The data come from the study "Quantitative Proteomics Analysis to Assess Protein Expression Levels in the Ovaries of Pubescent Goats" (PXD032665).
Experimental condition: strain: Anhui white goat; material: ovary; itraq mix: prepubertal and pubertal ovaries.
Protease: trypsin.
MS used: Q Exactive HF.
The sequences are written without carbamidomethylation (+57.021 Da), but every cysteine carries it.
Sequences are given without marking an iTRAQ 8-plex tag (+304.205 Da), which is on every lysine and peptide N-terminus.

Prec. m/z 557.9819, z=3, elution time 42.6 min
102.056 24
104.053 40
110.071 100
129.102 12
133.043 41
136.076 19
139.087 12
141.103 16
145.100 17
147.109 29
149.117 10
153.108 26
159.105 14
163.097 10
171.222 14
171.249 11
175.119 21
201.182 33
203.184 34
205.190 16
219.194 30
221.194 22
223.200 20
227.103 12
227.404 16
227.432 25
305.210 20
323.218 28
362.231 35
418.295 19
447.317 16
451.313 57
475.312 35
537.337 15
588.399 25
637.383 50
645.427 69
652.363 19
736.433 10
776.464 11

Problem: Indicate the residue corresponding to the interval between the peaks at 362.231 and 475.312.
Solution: Gap: 113.081 | Match: leucine or isoleucine (L/I) | Residue mass: 113.084

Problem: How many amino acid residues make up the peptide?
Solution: Number of residues: 10.

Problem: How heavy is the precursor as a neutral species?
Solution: M = (m/z − 1.00728) × 3 = 1670.924 Da.

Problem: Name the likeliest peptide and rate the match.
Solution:
1) GLLGMCVGEK | confident, 99%

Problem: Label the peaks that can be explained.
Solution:
- immonium E, 102.06
- immonium M, 104.05
- immonium C(cam), 133.04
- intact tag, 305.21
- b1, 362.23
- a2, 447.32
- y1, 451.31
- b2, 475.31
- b3, 588.40
- y3, 637.38
- b4, 645.43
- y4, 736.43
- b5, 776.46

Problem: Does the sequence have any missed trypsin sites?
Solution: There are none.

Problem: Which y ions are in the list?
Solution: y1, y3 and y4.

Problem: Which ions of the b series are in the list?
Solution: b1, b2, b3, b4 and b5.

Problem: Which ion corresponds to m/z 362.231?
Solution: m/z 362.231 = b1; the first residue (G), charge 1+.